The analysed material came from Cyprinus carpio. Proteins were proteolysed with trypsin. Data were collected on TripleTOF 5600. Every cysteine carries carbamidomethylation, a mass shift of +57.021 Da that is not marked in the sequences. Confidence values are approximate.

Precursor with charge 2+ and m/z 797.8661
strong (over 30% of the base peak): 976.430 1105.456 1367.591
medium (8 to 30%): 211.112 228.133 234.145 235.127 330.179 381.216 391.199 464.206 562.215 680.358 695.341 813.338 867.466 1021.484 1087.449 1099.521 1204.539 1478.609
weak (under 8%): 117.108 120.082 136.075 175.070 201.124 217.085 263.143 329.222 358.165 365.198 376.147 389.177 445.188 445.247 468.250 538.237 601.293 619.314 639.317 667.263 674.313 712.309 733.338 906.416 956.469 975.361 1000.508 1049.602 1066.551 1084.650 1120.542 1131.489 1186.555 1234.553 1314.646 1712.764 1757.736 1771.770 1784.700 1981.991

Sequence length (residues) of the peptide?
Residues: 13.

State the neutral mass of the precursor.
Evaluating 2 × (m/z − 1.00728) gives 1593.718 Da.

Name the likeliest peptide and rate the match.
VQYVEYTDDTFSK, 99%

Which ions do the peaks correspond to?
1367.591 is y11, 1105.456 is y9, 976.430 is y8, 1204.539 is y10, 228.133 is b2, 1087.449 is y9-H2O, 391.199 is b3, 1478.609 is y12-NH3, 381.216 is y3, 234.145 is y2, 120.082 is immonium F, 136.075 is immonium Y, 601.293 is b5-H2O, 619.314 is b5, 712.309 is y6

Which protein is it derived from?
ferroxidase (LOC109053366, A0A9Q9XP81), residues 425 to 437; number of other genes with the same peptide: 15.

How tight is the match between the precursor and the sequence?
The calculated m/z equals 797.8672; accordingly, the error equals -1.4 ppm.